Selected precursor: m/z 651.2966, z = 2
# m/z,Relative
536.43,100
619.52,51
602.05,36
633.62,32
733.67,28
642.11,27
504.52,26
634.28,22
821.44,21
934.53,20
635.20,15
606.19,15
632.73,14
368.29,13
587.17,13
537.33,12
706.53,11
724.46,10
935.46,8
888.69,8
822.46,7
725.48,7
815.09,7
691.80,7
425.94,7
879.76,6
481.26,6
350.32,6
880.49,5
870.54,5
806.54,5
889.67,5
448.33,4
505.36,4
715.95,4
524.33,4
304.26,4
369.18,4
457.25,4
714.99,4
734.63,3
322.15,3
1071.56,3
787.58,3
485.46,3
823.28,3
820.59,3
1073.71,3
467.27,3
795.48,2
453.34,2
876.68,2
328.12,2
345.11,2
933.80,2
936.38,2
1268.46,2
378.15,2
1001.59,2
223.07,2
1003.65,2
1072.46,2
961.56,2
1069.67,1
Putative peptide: MVHIDEEM[+15.9949]GPK
Estimated probability: 99%
PTMs: oxidation on M8
Formula: C54H88N14O19S2
Calculated mass: 1300.5792 Da
Error: -0.4 ppm
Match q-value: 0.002
Protein: Activity-dependent neuroprotector homeobox protein (ADNP, Q9H2P0)
Residues: 533-543
Protein's organism: Homo sapiens
Residues whose order the peaks leave open: M1-V2, G9-K11
Ions assigned:
350.32  b3-H2O
368.29  b3
369.18  b3 13C
448.33  y4
453.34  a4
481.26  b4
536.43  y9²⁺
642.11  precursor-H2O²⁺
706.53  y6
821.44  y7
822.46  y7 13C
934.53  y8
935.46  y8 13C
1001.59  b8
1071.56  y9
1072.46  y9 13C

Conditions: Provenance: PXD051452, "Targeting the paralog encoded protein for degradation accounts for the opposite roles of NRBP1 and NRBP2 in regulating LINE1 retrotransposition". The sample originates from Homo sapiens. Recorded for this sample: strain: MCF-7; material: cells; extract: immunoprecipitate, in-gel trypsin digest. Enzyme: trypsin. Fragment masses are of low resolution, good to about 0.5 m/z.